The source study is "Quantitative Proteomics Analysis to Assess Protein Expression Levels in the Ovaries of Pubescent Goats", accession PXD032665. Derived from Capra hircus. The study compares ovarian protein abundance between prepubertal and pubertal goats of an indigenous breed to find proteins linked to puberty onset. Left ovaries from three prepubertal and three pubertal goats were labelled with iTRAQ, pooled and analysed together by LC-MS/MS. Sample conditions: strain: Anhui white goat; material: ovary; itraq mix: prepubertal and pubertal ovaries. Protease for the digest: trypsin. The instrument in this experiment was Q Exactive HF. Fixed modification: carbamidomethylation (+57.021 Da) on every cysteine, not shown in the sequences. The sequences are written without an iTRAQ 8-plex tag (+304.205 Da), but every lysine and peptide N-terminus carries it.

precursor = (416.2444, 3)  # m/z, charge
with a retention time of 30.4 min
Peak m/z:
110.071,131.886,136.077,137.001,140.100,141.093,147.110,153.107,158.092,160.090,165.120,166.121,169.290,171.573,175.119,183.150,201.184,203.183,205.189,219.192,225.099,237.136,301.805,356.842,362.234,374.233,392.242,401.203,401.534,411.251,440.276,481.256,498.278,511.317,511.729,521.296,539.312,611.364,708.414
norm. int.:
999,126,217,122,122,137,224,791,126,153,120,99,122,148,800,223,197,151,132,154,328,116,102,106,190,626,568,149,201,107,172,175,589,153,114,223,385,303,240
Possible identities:
#1 SFPISHVR	0.99
PTMs: only the fixed ones
Molecular formula: C50[13C]7H91N16[15N]O14
Calculated mass: 1245.7137 Da
Explained intensity: 51%
Cleavages seen: 6 of 7
Species: Capra hircus
Order taken from the database: H6-V7
Labelled peaks: 175.119 (y1) | 411.251 (y3) | 498.278 (y4) | 611.364 (y5) | 708.414 (y6) | 392.242 (b1) | 539.312 (b2) | 158.092 (y1-NH3) | 481.256 (y4-NH3) | 521.296 (b2-H2O) | 511.317 (a2) | 225.099 (int. SH) | 237.136 (int. HV) | 110.071 (Imm-H)